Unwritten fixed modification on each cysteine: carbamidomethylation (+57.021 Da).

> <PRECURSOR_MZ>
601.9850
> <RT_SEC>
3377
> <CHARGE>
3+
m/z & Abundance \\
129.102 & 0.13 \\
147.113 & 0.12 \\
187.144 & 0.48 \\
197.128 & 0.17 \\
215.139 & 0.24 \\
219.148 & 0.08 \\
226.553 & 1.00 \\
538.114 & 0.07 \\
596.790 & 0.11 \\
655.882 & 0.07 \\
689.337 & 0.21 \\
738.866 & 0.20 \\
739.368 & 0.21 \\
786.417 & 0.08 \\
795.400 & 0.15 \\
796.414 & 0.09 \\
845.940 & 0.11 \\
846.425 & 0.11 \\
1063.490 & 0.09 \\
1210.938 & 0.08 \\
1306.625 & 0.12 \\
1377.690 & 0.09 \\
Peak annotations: 147.113 [y1 +K] | 786.417 [y6] | 596.790 [y9++ +ENY] | 1306.625 [y10 +N] | 689.337 [y11++ +A] | 738.866 [y12++ +V] | 795.400 [y13++ +L] | 845.940 [y14++ +T] | 215.139 [b2 +IT] | 129.102 [y1-H2O] | 197.128 [b2-H2O] | 187.144 [a2] | 739.368 [y12++ 13C]
Assignment: ITLVANENYWREPAK
Confidence: confident
Molecular formula: C82H126N22O24; Theoretical neutral mass: 1802.9315 Da; Source protein: Peptide/nickel transport system substrate-binding protein (SAMN02745226_00706, A0A1M7SBG3); Location: 270-284; Precursor neutral mass: 1802.933 Da

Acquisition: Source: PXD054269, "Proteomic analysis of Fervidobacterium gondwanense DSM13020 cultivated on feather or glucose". Biological source: Fervidobacterium gondwanense DSM 13020. The sample: strain: DSM 13020; genome: CP126501. Enzyme used for proteolysis: trypsin. The instrument was Orbitrap Exploris 480.